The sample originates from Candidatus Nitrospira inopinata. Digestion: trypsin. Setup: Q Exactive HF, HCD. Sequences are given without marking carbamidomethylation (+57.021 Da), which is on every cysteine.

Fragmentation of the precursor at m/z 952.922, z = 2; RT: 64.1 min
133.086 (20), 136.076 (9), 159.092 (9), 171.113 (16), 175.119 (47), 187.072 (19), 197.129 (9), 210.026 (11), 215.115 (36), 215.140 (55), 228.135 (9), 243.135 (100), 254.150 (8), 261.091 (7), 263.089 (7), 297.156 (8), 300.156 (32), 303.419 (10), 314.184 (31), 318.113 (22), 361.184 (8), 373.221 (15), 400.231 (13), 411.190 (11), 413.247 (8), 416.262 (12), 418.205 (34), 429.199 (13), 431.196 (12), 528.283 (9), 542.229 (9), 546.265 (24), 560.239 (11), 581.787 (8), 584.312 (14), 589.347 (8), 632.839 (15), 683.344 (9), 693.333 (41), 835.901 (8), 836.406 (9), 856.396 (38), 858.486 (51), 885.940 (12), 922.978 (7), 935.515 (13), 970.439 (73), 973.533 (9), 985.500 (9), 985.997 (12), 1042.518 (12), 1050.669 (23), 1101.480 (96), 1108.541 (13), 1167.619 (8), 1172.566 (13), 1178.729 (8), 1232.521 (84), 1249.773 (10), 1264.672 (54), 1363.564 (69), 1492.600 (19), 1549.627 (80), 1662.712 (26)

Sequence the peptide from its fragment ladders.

Converting the precursor at m/z 952.922 (2+) to neutral mass gives 1903.829 Da.

In the y series, reading runs from the C-terminus and begins at water plus a proton (19.018):
y1 175.119: +156.101 = R
y? 361.184: +186.065 = possibly W, or A + D, or E + G
y? 418.205: +57.021 = G
y? 546.265: +128.060 = Q
y? 693.333: +147.068 = F
y? 856.396: +163.063 = Y
y? 970.439: +114.043 = N
y? 1101.480: +131.041 = M
y? 1232.521: +131.041 = M
y? 1363.564: +131.043 = M
y? 1492.600: +129.036 = E
y? 1549.627: +57.027 = G
y? 1662.712: +113.085 = L/I
Mass difference, last y ion to MH+: 242.12 = possibly E + L/I, or K + N

Combined: <gap 242.12>LGEMMMNYFQG<gap 186.065>R. These steps give only the mass of each gap. L is written for L/I.

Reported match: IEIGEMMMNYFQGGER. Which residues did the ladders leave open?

The gap of 242.12 is IE, calculated 242.127.
The gap of 186.065 is GE, calculated 186.064.
Total: 1903.827 Da calculated, 1903.829 Da from the precursor.

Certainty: 99%
Peak identities:
* 243.14 = b2
* 1101.48 = y9
* 1232.52 = y10
* 1549.63 = y13
* 970.44 = y8
* 1363.56 = y11
* 215.14 = a2
* 175.12 = y1
* 693.33 = y6
* 856.40 = y7
* 418.21 = y4
* 300.16 = internal EIG
* 1662.71 = y14
* 546.27 = y5
* 318.11 = internal GEM
* 1492.60 = y12
* 187.07 = internal GE
* 171.11 = internal IG
* 429.20 = internal EIGE
* 431.20 = internal IGEM
* 136.08 = imm(Y)
* 361.18 = y3
* 263.09 = internal MM
* 261.09 = internal EM